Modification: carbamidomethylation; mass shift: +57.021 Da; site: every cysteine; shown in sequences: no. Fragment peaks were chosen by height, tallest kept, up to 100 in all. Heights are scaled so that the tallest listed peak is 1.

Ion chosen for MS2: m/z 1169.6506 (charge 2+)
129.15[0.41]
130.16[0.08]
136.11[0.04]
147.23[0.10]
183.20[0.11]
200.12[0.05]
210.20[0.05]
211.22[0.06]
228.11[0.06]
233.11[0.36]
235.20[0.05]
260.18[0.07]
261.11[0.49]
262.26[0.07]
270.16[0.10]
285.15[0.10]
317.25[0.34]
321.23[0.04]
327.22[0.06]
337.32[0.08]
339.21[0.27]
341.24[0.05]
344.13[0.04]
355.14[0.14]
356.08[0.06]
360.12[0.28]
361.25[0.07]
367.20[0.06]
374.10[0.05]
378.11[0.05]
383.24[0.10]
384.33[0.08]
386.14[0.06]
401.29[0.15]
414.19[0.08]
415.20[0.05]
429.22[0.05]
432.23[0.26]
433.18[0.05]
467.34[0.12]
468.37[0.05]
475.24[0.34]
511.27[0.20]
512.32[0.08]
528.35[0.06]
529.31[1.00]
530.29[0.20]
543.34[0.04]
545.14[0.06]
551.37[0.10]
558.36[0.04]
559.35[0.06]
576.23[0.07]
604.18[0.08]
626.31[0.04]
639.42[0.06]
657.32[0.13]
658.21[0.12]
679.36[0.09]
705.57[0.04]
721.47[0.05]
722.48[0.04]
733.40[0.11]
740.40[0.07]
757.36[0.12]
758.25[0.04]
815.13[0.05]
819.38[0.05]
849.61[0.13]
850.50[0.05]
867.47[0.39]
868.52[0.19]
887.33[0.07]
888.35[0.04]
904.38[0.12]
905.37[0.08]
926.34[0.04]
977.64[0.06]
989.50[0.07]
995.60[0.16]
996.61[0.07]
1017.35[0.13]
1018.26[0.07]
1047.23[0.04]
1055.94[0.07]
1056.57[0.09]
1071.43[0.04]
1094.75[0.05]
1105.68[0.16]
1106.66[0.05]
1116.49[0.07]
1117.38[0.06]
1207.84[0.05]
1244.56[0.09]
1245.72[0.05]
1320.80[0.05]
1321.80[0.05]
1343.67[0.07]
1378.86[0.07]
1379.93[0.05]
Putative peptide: KVPYVDEEGNLVKPLKPN(deam)GIK
Conf.: very strong, 98%
Modified residues: deamidation on N18
Formula: C107H176N26O32
Mass error: -3.3 ppm
Explained intensity: 46%
Bonds covered: 14 of 20
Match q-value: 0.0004
From protein: UDP-N-acetylhexosamine pyrophosphorylase-like protein 1 (UAP1L1, Q3KQV9)
Position in protein: 360-380
Marked peaks: y1 at 147.23 | y2 at 260.18 | y3 at 317.25 | y4 at 432.23 | y5 at 529.31 | y6 at 657.32 | y8 at 867.47 | y9 at 995.60 | y10 at 1094.75 | y11 at 1207.84 | y12 at 1321.80 | y13 at 1378.86 | y19(2+) at 1056.57 | y20(2+) at 1105.68 | b2 at 228.11 | b9 at 1017.35 | b11 at 1244.56 | b12 at 1343.67 | y1-18 at 129.15 | y4-18 at 414.19 | y5-18 at 511.27 | y6-18 at 639.42 | y9-18 at 977.64 | b2-18 at 210.20 | b2-17 at 211.22 | a2 at 200.12 | a5 at 559.35 | a9 at 989.50 | imm. Y at 136.11 | y4 M+1 at 433.18 | y5 M+1 at 530.29 | y8 M+1 at 868.52 | y9 M+1 at 996.61 | b9 M+1 at 1018.26 | b11 M+1 at 1245.72 | y13 M+1 at 1379.93

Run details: Sample organism: Homo sapiens. Conditions of this sample: run type: fraction series; strain: HCCLM3; material: cultured cells; health: hepatocellular carcinoma; medium: DMEM with 10% fetal bovine serum; extract: whole-cell lysate tryptic peptides, high-pH reversed-phase fractionated; fraction: 5. The peptides come from proteins digested with trypsin. Run on Q Exactive HF, fragmented with HCD. Fragment masses are of low resolution, good to about 0.5 m/z.